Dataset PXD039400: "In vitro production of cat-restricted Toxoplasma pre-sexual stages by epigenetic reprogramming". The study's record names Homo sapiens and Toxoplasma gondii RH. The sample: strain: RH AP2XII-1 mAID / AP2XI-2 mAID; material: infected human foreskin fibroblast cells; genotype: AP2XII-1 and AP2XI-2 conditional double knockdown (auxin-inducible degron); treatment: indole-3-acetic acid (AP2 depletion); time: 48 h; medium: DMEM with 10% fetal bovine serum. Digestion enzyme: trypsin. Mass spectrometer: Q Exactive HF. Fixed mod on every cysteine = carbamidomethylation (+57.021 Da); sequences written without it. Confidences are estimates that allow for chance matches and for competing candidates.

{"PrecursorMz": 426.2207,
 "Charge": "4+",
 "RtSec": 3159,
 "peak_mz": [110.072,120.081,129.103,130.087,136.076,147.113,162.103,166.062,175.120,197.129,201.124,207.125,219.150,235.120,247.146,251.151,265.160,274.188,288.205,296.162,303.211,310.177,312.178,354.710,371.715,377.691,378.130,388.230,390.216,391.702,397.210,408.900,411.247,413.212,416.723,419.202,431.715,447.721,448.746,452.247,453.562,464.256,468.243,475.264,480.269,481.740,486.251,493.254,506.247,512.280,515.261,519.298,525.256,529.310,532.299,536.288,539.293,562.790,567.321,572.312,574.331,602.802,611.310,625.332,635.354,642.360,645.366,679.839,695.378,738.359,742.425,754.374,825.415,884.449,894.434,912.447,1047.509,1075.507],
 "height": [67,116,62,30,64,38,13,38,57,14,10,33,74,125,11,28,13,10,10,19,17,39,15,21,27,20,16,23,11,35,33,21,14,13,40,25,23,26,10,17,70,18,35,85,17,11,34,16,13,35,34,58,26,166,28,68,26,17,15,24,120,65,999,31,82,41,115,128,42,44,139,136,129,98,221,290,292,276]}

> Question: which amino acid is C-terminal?
K, that is, lysine.

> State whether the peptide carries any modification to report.
No modification to report.

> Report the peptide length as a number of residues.
14 amino acid residues.

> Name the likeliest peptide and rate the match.
FVPHPIREEEASYK
Match probability: 0.99

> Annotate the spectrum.
147.113: y1; 310.177: y2; 397.210: y3; 468.243: y4; 506.247: y8++; 562.790: y9++; 611.310: y10++; 679.839: y11++; 453.562: y11+++; 247.146: b2; 129.103: y1-H2O; 130.087: y1-NH3; 602.802: y10-NH3++; 219.150: a2; 625.332: int(PIREE); 754.374: int(PIREEE); 110.072: imm(H); 120.081: imm(F); 136.076: imm(Y)

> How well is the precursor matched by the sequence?
From the calculated m/z, 426.2203, an error of +0.9 ppm follows.